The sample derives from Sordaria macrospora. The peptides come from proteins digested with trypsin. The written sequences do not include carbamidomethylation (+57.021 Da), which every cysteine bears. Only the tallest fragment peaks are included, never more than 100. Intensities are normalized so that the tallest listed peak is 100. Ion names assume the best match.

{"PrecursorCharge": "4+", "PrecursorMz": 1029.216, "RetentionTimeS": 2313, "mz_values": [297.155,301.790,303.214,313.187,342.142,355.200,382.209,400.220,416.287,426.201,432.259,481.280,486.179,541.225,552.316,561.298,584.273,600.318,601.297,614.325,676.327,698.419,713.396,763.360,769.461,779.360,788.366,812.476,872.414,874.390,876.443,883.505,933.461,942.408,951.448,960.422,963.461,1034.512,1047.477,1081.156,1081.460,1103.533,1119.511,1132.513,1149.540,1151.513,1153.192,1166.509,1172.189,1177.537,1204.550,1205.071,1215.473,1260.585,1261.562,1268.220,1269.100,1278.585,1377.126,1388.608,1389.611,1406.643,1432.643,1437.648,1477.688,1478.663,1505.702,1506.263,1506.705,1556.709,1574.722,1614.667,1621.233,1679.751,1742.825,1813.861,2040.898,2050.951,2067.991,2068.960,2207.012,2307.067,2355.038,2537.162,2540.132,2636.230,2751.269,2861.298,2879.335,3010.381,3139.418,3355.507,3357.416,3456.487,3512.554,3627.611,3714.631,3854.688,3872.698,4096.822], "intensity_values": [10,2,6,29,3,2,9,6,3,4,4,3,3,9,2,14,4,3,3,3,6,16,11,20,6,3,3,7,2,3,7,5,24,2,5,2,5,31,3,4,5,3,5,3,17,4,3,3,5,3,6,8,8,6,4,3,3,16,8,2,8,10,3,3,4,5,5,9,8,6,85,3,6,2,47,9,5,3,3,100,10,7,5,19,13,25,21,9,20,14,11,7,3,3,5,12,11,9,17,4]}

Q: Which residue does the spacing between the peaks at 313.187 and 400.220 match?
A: Here the gap is 87.033, a match for serine (S) with its residue mass of 87.032.

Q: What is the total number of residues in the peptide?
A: Number of residues: 39.

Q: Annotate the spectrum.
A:
- y2, 303.214
- y3, 432.259
- y4, 561.298
- y5, 676.327
- y6, 763.360
- y7, 876.443
- y8, 933.461
- y9, 1034.512
- y10, 1149.540
- y11, 1278.585
- y12, 1406.643
- y13, 1477.688
- y14, 1574.722
- y16, 1742.825
- y17, 1813.861
- y20, 2068.960
- y21 2+, 1103.533
- y22, 2307.067
- y24, 2537.162
- y24 2+, 1269.100
- y25, 2636.230
- y26, 2751.269
- y27, 2879.335
- y28, 3010.381
- y28 2+, 1505.702
- y29, 3139.418
- y31, 3355.507
- y32, 3456.487
- y34, 3627.611
- y35, 3714.631
- y37, 3872.698
- b3, 313.187
- b4, 400.220
- b6, 601.297
- b9, 874.390
- b25, 2540.132
- y10-NH3, 1132.513
- y11-H2O, 1260.585
- y11-NH3, 1261.562
- y12-H2O, 1388.608
- y12-NH3, 1389.611
- y14-H2O, 1556.709
- y14-NH3 2+, 779.360
- y20-H2O, 2050.951
- y27-H2O, 2861.298
- y37-H2O, 3854.688
- b4-H2O, 382.209
- b6-NH3, 584.273
- b23-NH3, 2355.038
- int PAQ, 297.155
- int PAQE, 426.201
- int PAQED, 541.225

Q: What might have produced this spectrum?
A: {"LQASSNGTDTEMQDVETTHPASAPAPAQEDTGLSDEERK": "firm, 99%"}

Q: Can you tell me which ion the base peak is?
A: At m/z 2068.960: y20, corresponding to the last 20 residues (PASAPAPAQEDTGLSDEERK), charge 1+.

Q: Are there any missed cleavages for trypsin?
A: The sequence shows 1: after R38.